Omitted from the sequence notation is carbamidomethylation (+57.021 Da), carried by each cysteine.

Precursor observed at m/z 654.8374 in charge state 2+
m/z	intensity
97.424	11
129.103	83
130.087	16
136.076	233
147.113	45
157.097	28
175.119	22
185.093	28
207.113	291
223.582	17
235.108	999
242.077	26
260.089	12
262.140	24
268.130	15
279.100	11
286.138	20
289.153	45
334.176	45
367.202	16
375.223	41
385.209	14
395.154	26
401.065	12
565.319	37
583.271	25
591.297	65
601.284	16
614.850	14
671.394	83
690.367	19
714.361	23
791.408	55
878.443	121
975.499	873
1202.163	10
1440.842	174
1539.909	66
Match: YAVPSTVSEIDK (near certain)
Modifications: none | Bond coverage: 9 of 11
Assigned peaks: 147.113 y(1)+, 262.140 y(2)+, 375.223 y(3)+, 591.297 y(5)+, 690.367 y(6)+, 791.408 y(7)+, 878.443 y(8)+, 975.499 y(9)+, 235.108 b(2)+, 334.176 b(3)+, 129.103 y(1)-H2O+, 130.087 y(1)-NH3+, 207.113 a(2)+, 157.097 internal-PS-CO, 185.093 internal-PS, 268.130 internal-PST-H2O, 286.138 internal-PST, 385.209 internal-VPST, 601.284 internal-PSTVSE, 136.076 imm(Y)

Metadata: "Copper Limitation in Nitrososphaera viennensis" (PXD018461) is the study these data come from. The sample under study is from Nitrososphaera viennensis EN76. Biomass filtered, bead-beating lysis, TRIzol protein extraction, methanol/acetone wash, in-solution Lys-C/trypsin digestion, desalting; 0.5 µg peptides on EASY-Spray C18, label-free DDA HCD on Q Exactive Plus. Recorded for this sample: strain: EN76; material: cells; treatment: copper limitation (TETA chelator); time: 13 days; extract: TRIzol protein extract. The protease here was trypsin. Mass spectrometer: Q Exactive Plus. Fragments with a clear isotope pattern were recalculated as singly charged ions.